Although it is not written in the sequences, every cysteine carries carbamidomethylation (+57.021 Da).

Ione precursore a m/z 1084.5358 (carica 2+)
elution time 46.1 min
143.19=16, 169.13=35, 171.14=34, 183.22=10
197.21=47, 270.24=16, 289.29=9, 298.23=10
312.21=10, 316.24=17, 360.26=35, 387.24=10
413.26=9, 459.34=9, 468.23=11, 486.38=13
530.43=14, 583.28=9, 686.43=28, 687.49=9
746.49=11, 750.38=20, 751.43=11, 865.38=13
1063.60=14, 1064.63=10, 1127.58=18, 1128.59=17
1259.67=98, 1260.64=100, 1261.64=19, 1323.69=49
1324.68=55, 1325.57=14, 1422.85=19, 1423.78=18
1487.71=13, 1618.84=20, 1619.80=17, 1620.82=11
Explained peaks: 750.38 = y(7), 865.38 = y(8), 1127.58 = y(10), 1323.69 = y(12), 171.14 = b(2), 270.24 = b(3), 486.38 = b(5), 583.28 = b(6), 468.23 = b(5)-H2O, 1487.71 = b(14)-H2O, 143.19 = a(2), 751.43 = y(7) iso1
Putative peptide: VAVTDPVYPVYVDSNVM(+15.99)AGR (90%)
Mods: oxidation on M17
Intensity explained: 25%
Cleavages seen: 8 of 19
Precursor neutral mass: 2167.057 Da

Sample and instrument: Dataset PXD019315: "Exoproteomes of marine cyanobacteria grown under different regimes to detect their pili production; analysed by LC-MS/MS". The sample under study is from Synechococcus sp. Sample details: strain: WH7803; genotype: wild type; medium: ASW medium. Protease used: trypsin. The instrument was Orbitrap Fusion, and the fragmentation method was HCD. MS2 resolution: low (0.5 m/z tolerance).